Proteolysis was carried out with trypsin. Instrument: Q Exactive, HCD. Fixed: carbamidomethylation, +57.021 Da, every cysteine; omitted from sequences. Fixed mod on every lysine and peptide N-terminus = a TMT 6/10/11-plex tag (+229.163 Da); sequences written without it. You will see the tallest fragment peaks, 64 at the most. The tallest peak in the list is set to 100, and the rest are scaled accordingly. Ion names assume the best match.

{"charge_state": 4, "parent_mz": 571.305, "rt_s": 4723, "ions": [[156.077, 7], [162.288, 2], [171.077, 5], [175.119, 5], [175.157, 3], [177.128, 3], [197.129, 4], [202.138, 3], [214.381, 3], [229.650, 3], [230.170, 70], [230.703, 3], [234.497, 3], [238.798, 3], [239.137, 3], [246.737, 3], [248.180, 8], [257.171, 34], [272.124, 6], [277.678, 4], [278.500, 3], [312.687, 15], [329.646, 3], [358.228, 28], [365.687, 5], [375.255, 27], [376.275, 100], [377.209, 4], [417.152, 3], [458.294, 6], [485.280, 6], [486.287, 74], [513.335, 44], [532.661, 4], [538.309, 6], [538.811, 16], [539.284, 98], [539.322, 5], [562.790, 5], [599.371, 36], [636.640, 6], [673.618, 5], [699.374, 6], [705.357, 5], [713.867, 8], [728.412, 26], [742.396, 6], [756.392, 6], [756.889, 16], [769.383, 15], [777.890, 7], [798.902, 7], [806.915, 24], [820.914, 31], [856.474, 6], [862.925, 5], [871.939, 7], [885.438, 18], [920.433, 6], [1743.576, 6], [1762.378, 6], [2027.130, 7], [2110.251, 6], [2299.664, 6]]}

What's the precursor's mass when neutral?
By the relation M = (m/z − 1.00728) × 4, M is 2281.191 Da.

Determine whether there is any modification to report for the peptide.
No.

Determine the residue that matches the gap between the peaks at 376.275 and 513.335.
A gap of 137.060 fits histidine (H), residue mass 137.059.

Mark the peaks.
  230.170 cleaved tag
  257.171 y2^2
  312.687 y3-H2O^2
  358.228 b1
  376.275 y1
  377.209 y4-H2O^2
  458.294 a2
  486.287 b2
  513.335 y2
  599.371 b3
  699.374 b9^2
  705.357 y9-NH3^2
  713.867 y9^2
  728.412 b4
  756.392 b10^2
  769.383 y10-NH3^2
  777.890 y10^2
  820.914 b11^2
  856.474 b5
  885.438 b12^2

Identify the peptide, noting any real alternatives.
QQLEQQQRENEEHK
Confidence: 0.99
Other contenders: -

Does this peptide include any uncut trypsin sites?
n = 1; after R8.

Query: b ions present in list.
b1, b2, b3, b4, b5, b9, b10, b11 and b12.

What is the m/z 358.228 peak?
You are looking at b1 at m/z 358.228, which corresponds to the first residue (Q), charge 1+.